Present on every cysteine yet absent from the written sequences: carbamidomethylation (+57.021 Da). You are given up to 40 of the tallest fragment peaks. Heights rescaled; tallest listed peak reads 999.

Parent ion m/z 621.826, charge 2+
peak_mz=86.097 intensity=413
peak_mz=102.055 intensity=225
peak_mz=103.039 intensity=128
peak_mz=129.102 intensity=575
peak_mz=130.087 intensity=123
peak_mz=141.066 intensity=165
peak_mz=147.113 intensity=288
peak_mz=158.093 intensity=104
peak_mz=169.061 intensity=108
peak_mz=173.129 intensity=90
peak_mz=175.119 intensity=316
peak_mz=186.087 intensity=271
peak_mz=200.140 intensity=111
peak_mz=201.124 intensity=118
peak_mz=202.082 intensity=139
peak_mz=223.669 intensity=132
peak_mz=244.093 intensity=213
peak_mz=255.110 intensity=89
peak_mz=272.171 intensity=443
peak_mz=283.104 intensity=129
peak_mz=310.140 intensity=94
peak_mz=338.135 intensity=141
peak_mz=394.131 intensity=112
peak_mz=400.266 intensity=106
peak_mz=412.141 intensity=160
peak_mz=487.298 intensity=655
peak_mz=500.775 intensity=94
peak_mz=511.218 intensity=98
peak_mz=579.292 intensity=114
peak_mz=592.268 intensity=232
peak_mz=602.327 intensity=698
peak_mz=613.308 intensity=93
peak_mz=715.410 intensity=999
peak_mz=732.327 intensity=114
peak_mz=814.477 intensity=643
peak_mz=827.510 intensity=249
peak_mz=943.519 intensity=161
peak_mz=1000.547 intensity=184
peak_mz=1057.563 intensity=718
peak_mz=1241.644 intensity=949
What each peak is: 86.097 -> immonium L/I | 102.055 -> immonium E | 158.093 -> a2 | 169.061 -> b2-NH3 | 175.119 -> y1 | 186.087 -> b2 | 244.093 -> int(GGE) | 272.171 -> y2 | 283.104 -> b4-NH3 | 400.266 -> y3 | 487.298 -> y4 | 500.775 -> y9^2+ | 511.218 -> b6-NH3 | 602.327 -> y5 | 613.308 -> p-NH3^2+ | 715.410 -> y6 | 814.477 -> y7 | 943.519 -> y8 | 1000.547 -> y9 | 1057.563 -> y10
Proposed sequence: ANGGEVLDSKPR [almost certain]
Modifications: none | Calculated mass: 1241.6364 Da | Backbone bonds with an ion: 10 of 11 | Protein match: DNA-binding protein RAP1 (RAP1, P11938) | Protein positions: 155-166 | Neutral mass: 1241.637 Da

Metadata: The study's record names Chlamydomonas reinhardtii and Saccharomyces cerevisiae. Yeast grown in full glucose medium, glass-bead lysis, GFP-Trap pull-down, on-bead trypsin digest, C18 stage tips; 30 cm C18 column, 90 min gradient, Q Exactive HF, data-dependent top15 HCD. Sample details: material: cell lysate; medium: full medium with 2% glucose; extract: GFP-Trap co-immunoprecipitation, on-bead tryptic digest. Proteins were cut into peptides with trypsin. Measured on Q Exactive HF. Peaks come from MaxQuant's processed lists, in which most multiply charged fragments are given as 1+.